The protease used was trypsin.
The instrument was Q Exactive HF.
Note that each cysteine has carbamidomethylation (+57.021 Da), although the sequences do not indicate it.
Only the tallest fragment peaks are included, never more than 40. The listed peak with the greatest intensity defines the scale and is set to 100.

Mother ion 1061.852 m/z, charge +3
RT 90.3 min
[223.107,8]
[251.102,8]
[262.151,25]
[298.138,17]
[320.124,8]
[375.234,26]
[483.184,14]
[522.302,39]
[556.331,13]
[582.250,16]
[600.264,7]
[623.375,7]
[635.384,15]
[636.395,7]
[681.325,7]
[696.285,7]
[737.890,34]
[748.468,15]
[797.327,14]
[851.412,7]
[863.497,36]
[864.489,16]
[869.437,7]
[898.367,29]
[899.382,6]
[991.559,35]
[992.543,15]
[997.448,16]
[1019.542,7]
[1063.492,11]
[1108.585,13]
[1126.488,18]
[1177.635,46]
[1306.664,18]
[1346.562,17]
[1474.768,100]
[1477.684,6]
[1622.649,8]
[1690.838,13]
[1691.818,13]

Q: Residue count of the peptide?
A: 28 amino acid residues.

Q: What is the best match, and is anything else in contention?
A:
#1 SYSYVVGLSSDTSFSEPAEWQDLLFLSR, 90%

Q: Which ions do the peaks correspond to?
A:
y12 1474.768
y9 1177.635
y4 522.302
y7 863.497
y8 991.559
y12^2+ 737.890
y3 375.234
y2 262.151
y10 1306.664
internal EPA 298.138
b5-H2O 582.250
y6 748.468
y5 635.384
b4-H2O 483.184
y14 1690.838
b2 251.102
a2 223.107
b3-H2O 320.124
b6-H2O 681.325
b5 600.264
b8 869.437

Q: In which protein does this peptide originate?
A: GMP synthase (glutamine-hydrolyzing) (A0A7M7QSJ6), residues 562 to 589.

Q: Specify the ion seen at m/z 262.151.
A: The peak at m/z 262.151 comes from y2, that is, the last 2 residues (SR), charge 1+.